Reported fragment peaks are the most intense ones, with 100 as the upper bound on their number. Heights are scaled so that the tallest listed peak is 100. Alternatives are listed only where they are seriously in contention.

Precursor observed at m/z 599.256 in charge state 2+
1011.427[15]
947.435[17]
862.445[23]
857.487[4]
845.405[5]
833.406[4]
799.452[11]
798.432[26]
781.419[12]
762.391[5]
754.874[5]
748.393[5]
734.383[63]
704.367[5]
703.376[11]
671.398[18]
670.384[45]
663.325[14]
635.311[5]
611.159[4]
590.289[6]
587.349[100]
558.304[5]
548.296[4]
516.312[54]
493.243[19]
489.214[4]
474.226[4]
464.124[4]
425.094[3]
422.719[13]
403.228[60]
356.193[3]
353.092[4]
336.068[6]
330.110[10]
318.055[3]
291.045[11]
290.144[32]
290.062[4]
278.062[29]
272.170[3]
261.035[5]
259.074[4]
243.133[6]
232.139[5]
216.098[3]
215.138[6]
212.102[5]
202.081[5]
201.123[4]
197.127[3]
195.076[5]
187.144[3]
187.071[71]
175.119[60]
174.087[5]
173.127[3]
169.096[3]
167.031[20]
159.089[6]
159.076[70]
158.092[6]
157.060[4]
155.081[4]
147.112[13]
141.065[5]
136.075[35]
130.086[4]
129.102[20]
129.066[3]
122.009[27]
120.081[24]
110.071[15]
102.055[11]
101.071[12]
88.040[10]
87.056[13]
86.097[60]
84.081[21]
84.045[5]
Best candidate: DAC[+45.9877]QM[+15.9949]ALLDR (99%)
Calculated monoisotopic mass: 1196.4988 Da; Intensity explained: 59%; Cleavages seen: 8 of 9; From protein: Alpha-factor-transporting ATPase (STE6, P12866); Protein positions: 477-486; Neutral mass: 1196.497 Da; Order not shown by the fragments: D1-A2
Peak labels: 175.119 is y1 | 290.144 is y2 | 403.228 is y3 | 516.312 is y4 | 587.349 is y5 | 734.383 is y6 | 862.445 is y7 | 187.071 is b2 | 336.068 is b3 | 464.124 is b4 | 611.159 is b5 | 158.092 is y1-NH3 | 670.384 is y6-CH4SO | 422.719 is y7-H2O^2+ | 947.435 is y8-CH4SO | 318.055 is b3-H2O | 88.040 is a1 | 159.076 is a2 | 278.062 is C[+45.9877]Q internal | 425.094 is C[+45.9877]QM[+15.9949] internal | 84.045 is imm(Q-NH3) | 86.097 is imm(L/I) | 101.071 is imm(Q)

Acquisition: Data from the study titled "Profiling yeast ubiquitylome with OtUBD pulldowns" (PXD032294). The material is from Saccharomyces cerevisiae. Peptides were produced with trypsin as the protease. Instrument: Q Exactive.